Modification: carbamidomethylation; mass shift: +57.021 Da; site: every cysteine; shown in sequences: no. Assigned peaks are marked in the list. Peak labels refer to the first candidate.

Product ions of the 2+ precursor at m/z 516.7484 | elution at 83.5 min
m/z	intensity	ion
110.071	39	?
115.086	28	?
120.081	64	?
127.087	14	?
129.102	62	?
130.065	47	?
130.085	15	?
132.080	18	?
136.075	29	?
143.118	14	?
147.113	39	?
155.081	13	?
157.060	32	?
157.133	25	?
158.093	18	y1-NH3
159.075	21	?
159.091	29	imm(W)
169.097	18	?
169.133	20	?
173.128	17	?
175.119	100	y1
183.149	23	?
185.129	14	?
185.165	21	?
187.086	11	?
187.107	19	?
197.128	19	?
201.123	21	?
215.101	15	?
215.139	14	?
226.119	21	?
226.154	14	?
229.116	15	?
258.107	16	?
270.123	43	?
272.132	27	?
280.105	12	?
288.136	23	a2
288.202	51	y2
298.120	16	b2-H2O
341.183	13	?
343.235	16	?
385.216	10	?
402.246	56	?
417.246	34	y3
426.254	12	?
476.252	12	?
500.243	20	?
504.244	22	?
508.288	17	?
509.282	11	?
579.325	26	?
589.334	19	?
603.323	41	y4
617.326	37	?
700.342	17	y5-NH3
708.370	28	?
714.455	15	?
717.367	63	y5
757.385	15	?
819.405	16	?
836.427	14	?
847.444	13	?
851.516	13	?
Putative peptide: EWNWELR (99%)
PTMs: none | Chemical formula: C48H65N13O13 | Calculated monoisotopic mass: 1031.4825 Da | Error: -0.2 ppm | Bonds covered: 5 of 6 | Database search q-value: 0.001 | Source protein: Soluble lytic murein transglycosylase (Rmet_0176, Q1LS14)

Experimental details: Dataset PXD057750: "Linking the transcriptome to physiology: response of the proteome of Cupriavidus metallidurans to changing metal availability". The analysed material came from Cupriavidus metallidurans CH34. Sample details: medium: Tris-buffered mineral salt medium with sodium gluconate. The protease used was trypsin. Spectra from Orbitrap Exploris 480, fragmentation method HCD.